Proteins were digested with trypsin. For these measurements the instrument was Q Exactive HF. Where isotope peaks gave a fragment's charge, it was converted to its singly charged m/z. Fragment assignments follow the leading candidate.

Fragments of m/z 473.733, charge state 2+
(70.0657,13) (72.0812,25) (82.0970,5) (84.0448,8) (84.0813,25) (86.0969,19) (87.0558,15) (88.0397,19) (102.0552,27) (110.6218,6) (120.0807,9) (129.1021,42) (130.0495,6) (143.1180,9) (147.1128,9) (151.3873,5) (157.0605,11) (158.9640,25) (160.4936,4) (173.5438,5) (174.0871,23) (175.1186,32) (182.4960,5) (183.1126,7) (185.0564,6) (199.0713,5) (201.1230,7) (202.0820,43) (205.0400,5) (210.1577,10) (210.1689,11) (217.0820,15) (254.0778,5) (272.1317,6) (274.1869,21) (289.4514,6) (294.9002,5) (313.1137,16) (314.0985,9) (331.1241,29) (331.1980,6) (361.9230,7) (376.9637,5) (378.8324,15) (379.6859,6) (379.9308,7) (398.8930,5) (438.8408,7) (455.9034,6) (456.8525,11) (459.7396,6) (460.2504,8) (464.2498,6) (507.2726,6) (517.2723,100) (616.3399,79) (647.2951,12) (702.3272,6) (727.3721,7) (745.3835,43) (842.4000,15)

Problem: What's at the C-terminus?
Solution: The residue is arginine (R).

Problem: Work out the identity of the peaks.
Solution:
  175.1186 y1
  274.1869 y2
  460.2504 y4
  517.2723 y5
  616.3399 y6
  745.3835 y7
  202.0820 b2
  331.1241 b3
  727.3721 y7-H2O
  185.0564 b2-NH3
  313.1137 b3-H2O
  314.0985 b3-NH3
  87.0558 a1
  174.0871 a2
  199.0713 internal-SE-H2O
  217.0820 internal-SE
  72.0812 imm(V)
  84.0448 imm(E-H2O)
  102.0552 imm(E)

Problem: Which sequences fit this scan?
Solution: NSEVGGEVR
Est. probability: 99%
Could also be: none close

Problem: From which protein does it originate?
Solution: AAA-type ATPase domain-containing putative archaeal cell division protein Vps4 (CdvC) (cdvC, A0A060HUR8), residues 249 to 257.